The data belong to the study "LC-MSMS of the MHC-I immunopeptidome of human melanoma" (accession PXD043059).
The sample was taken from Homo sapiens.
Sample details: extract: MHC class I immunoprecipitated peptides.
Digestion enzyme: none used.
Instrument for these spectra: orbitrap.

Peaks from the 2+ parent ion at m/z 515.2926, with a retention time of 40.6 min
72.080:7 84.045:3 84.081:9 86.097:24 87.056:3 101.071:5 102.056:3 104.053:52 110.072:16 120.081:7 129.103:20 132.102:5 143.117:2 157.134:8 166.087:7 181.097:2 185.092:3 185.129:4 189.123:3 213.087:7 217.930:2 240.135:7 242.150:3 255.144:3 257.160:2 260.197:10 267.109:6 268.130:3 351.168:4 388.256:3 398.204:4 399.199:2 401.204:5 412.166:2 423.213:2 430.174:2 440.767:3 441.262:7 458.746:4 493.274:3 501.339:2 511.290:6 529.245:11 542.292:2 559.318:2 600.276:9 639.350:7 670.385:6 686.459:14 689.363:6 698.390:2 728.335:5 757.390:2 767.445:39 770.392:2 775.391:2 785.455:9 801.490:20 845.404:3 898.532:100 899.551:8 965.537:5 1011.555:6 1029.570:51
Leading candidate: MPDGKIQKL (99%)
PTMs: none
Formula: C45H80N12O13S
Calculated mass: 1028.5689 Da
Explained intensity: 52%
Backbone bonds with an ion: 7 of 8
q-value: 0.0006
From protein: Phenylalanine--tRNA ligase beta subunit (FARSB, Q9NSD9)
Organism: Homo sapiens
Neutral mass: 1028.571 Da
Fragment matches: 84.05: immonium Q-NH3 | 84.08: immonium K-NH3 | 86.10: immonium L/I | 101.07: immonium Q | 104.05: immonium M | 132.10: y1+ | 185.09: int PD-CO | 213.09: int PD | 242.15: int IQ | 257.16: int QK | 260.20: y2+ | 388.26: y3+ | 398.20: int PDGK | 440.77: y8-H2O++ | 441.26: y8-NH3++ | 501.34: y4+ | 511.29: int PDGKI | 529.25: b5+ | 639.35: int PDGKIQ | 686.46: y6+ | 770.39: b7+ | 801.49: y7+ | 898.53: y8+